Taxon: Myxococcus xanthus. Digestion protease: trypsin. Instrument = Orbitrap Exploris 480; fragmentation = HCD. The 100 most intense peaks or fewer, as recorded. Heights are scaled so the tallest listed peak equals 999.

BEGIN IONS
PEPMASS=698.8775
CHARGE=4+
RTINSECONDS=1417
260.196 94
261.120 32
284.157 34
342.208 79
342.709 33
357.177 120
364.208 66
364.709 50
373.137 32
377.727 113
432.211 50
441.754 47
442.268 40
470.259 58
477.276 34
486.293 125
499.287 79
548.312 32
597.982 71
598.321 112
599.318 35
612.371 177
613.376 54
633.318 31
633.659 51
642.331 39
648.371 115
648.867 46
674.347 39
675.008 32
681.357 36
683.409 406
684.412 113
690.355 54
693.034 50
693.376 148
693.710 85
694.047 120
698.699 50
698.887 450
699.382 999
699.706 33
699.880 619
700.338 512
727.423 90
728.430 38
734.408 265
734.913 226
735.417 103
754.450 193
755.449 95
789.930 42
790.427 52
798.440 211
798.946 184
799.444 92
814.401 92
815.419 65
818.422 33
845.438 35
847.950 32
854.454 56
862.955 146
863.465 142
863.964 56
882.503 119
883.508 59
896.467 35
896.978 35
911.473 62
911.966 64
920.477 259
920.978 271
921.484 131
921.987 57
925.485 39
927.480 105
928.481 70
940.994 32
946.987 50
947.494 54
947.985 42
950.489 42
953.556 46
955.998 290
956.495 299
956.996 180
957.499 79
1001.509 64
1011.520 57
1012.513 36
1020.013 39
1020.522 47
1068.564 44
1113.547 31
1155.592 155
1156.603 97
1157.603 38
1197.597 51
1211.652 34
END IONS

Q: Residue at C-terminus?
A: K (lysine).

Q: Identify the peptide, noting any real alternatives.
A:
- KLEGALAAQADEQATTVRPDLQPEIK [99%]

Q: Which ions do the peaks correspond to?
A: b7 at 683.409 | y17^2 13C at 956.495 | y17^2 at 955.998 | y16^2 13C at 920.978 | y13^2 at 734.408 | y16^2 at 920.477 | y13^2 13C at 734.913 | y14^2 at 798.440 | b8 at 754.450 | y14^2 13C at 798.946 | y17^2 13C2 at 956.996 | b6 at 612.371 | y15^2 at 862.955 | y16^2 13C2 at 921.484 | y4 at 486.293 | DLQ internal at 357.177 | b9 at 882.503 | y11^2 at 648.371 | b8^2 at 377.727 | b7 13C at 684.412 | b18^2 at 927.480 | y13^2 13C2 at 735.417 | b8 13C at 755.449 | y2 at 260.196 | y14^2 13C2 at 799.444 | y6 at 727.423 | b7^2 at 342.208 | y17^2 13C3 at 957.499 | b5 at 499.287 | y16-H2O^2 at 911.473 | b9 13C at 883.508 | y8^2 at 470.259 | y18-NH3^2 at 1011.520 | y16^2 13C3 at 921.987 | y15-NH3^2 at 854.454 | b14-NH3^2 at 690.355 | b6 13C at 613.376 | y17-H2O^2 13C at 947.494 | y14-NH3^2 13C at 790.427 | b12 at 1197.597 | y17-H2O^2 at 946.987 | y18^2 13C at 1020.522 | b9^2 at 441.754 | b10 at 953.556 | y11^2 13C at 648.867 | b11 at 1068.564 | y14-NH3^2 at 789.930 | y18^2 at 1020.013 | y6 13C at 728.430 | b10^2 at 477.276 | y23^2 at 1211.652 | b7^2 13C at 342.709 | y9^2 at 548.312 | DEQ internal at 373.137